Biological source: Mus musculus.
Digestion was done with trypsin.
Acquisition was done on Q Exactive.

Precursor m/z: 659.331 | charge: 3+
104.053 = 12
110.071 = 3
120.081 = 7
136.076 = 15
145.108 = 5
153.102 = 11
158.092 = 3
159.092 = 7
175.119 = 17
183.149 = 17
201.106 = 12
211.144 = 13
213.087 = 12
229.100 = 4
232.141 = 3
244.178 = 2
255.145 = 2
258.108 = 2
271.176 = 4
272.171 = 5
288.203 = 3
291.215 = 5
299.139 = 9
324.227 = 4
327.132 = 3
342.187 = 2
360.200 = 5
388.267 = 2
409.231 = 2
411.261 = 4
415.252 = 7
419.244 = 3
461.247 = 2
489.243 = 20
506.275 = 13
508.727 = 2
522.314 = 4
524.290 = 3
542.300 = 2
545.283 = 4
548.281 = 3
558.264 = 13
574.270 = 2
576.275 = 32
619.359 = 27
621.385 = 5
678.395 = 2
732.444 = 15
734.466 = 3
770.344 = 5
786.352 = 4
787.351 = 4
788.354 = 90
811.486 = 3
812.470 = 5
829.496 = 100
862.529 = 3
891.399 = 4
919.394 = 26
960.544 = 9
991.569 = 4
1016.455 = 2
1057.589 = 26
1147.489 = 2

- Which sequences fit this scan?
  (+144.10)-SQESPDMPMPLLSMLR (near certain)

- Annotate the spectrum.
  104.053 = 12 imm M
110.071 = 3 ?
120.081 = 7 ?
136.076 = 15 ?
145.108 = 5 intact tag
153.102 = 11 ?
158.092 = 3 y1-NH3
159.092 = 7 ?
175.119 = 17 y1
183.149 = 17 PL-CO internal
201.106 = 12 MP-CO internal
211.144 = 13 PL internal
213.087 = 12 PD internal
229.100 = 4 MP internal
232.141 = 3 b1
244.178 = 2 ?
255.145 = 2 ?
258.108 = 2 QE internal
271.176 = 4 y2-NH3
272.171 = 5 ?
288.203 = 3 y2
291.215 = 5 ?
299.139 = 9 ?
324.227 = 4 PLL internal
327.132 = 3 ?
342.187 = 2 b2-H2O
360.200 = 5 b2
388.267 = 2 ?
409.231 = 2 ?
411.261 = 4 PLLS internal
415.252 = 7 y7 2+
419.244 = 3 y3
461.247 = 2 a3
489.243 = 20 b3
506.275 = 13 y4
508.727 = 2 ?
522.314 = 4 ?
524.290 = 3 ?
542.300 = 2 PLLSM internal
545.283 = 4 ?
548.281 = 3 a4
558.264 = 13 b4-H2O
574.270 = 2 ?
576.275 = 32 b4
619.359 = 27 y5
621.385 = 5 ?
678.395 = 2 ?
732.444 = 15 y6
734.466 = 3 ?
770.344 = 5 b6-H2O
786.352 = 4 ?
787.351 = 4 ?
788.354 = 90 b6
811.486 = 3 y7-H2O
812.470 = 5 y7-NH3
829.496 = 100 y7
862.529 = 3 ?
891.399 = 4 a7
919.394 = 26 b7
960.544 = 9 y8
991.569 = 4 ?
1016.455 = 2 b8
1057.589 = 26 y9
1147.489 = 2 b9

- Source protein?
  UBX domain-containing protein 11 (Ubxn11, Q9D572), residues 382 to 397.

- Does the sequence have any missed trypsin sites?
  The peptide contains none.

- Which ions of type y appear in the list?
  y1, y2, y3, y4, y5, y6, y7, y8 and y9.

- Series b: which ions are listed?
  b1, b2, b3, b4, b6, b7, b8 and b9.